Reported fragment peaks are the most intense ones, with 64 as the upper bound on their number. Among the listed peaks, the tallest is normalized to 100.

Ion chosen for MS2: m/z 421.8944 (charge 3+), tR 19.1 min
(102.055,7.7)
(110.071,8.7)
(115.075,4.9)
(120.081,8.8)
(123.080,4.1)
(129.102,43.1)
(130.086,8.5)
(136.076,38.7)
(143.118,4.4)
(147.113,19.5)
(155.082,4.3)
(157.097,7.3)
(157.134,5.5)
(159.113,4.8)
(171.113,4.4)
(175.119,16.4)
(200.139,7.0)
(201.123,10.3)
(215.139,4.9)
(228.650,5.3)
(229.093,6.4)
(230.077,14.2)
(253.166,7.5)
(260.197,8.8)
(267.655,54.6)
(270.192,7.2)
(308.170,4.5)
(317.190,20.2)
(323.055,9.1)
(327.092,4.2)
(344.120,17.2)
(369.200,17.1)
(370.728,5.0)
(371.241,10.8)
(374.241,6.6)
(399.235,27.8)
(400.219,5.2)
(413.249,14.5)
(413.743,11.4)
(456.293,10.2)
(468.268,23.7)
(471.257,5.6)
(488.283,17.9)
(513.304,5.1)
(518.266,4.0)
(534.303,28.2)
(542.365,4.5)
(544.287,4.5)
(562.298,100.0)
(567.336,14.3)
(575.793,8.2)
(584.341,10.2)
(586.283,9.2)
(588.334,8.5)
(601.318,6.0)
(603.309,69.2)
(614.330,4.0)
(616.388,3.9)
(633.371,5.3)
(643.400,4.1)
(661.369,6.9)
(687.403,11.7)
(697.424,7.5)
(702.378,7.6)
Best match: IREYVDNNIK (99%)
Chemical formula: C55H90N16O18; Precursor error: -0.4 ppm; Cleavages seen: 9 of 9; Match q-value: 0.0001; Species: Streptomyces albidoflavus; Measured neutral mass: 1262.661 Da
Peaks accounted for: b4 562.298; y5 603.309; y1-H2O 129.102; immonium Y 136.076; a4 534.303; b3 399.235; y1 147.113; y4 488.283; DNN internal 344.120; DN internal 230.077; a3 371.241; y5-NH3 586.283; y2 260.197; y1-NH3 130.086; y9++ 575.793; immonium E 102.055; y6 702.378; b2-NH3 253.166; b2 270.192; b5 661.369; y3 374.241; NN internal 229.093; y4-NH3 471.257; a5 633.371; b4-H2O 544.287

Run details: The proteins were cleaved with trypsin. The fragmentation method was HCD, and the measurements were made on Orbitrap Exploris 480.